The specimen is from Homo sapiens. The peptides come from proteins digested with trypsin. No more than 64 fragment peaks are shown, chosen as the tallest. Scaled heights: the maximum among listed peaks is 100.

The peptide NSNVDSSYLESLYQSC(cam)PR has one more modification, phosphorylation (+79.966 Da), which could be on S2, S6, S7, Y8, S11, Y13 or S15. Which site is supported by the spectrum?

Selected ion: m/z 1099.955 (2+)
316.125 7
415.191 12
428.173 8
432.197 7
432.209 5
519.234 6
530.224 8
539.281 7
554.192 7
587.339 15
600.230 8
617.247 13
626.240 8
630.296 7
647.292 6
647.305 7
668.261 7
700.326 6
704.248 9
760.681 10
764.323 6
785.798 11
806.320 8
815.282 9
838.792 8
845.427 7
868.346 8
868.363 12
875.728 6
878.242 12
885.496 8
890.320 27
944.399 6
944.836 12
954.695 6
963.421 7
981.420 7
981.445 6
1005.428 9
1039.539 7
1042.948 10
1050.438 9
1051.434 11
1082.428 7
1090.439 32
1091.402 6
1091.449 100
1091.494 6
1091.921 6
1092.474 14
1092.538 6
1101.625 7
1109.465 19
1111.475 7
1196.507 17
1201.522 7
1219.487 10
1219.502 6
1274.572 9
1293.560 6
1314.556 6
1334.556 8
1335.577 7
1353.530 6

A fit to y6 at 890.320 and b11 at 1196.507 is obtained with Y13 and not with S11. What is seen for y4 at 519.234 and y5 at 647.292 fits Y13 and does not fit S15. Fits Y13, not Y8: y6 at 890.320, y8 at 1090.439 and b10 at 1109.465. It is on Y13, making the peptide NSNVDSSYLESLY(ph)QSC(cam)PR.

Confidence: 0.99
What each peak is:
mz,ion
316.13,b3
415.19,b4
432.20,y3
519.23,y4
530.22,b5
600.23,b6-NH3
617.25,b6
647.29,y5
890.32,y6
963.42,b9-NH3
1042.95,y17++
1090.44,y8
1091.45,precursor-NH3++
1109.47,b10
1196.51,b11
1219.49,y9
1314.56,y10-H2O